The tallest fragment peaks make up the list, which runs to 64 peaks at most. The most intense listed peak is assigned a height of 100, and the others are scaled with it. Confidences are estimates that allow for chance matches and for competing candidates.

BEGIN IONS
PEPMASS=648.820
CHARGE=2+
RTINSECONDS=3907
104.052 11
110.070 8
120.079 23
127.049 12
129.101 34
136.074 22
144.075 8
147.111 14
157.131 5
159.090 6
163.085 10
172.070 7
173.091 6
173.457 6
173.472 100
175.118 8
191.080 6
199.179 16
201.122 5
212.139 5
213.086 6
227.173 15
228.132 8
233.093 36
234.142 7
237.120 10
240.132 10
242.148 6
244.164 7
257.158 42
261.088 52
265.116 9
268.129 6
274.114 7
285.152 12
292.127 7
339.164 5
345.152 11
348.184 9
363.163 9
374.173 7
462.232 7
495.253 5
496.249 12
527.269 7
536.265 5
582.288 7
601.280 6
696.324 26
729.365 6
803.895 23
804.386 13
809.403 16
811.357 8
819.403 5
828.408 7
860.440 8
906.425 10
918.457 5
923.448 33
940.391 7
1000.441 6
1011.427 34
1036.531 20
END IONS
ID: MEINLNSFNSK
Estimated confidence: 90%
Not ruled out: nothing close
Modified residues: none
Monoisotopic mass: 1295.6180 Da
Intensity explained: 36%
Backbone bonds with an ion: 9 of 10
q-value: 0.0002
From protein: Collagen alpha-3(VI) chain-like protein (ROHU_018803, A0A498NB91)
Location: 282-292
Measured neutral mass: 1295.625 Da
Order not shown by the fragments: M1-E2
What each peak is: 261.088 is b2 | 233.093 is a2 | 129.101 is y1-H2O | 923.448 is y8 | 696.324 is y6 | 120.079 is imm. F | 1036.531 is y9 | 809.403 is y7 | 147.111 is y1 | 104.052 is imm. M | 906.425 is y8-NH3 | 348.184 is y3 | 462.232 is y8++ | 582.288 is y5 | 234.142 is y2 | 374.173 is b3 | 495.253 is y4

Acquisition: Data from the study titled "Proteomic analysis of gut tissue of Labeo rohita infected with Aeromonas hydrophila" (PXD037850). Sample origin: Labeo rohita. Recorded for this sample: material: intestine tissue; treatment: vehicle (PBS injection); time: 48 hours post infection. Digested with trypsin. Run on Orbitrap Fusion, fragmented with HCD.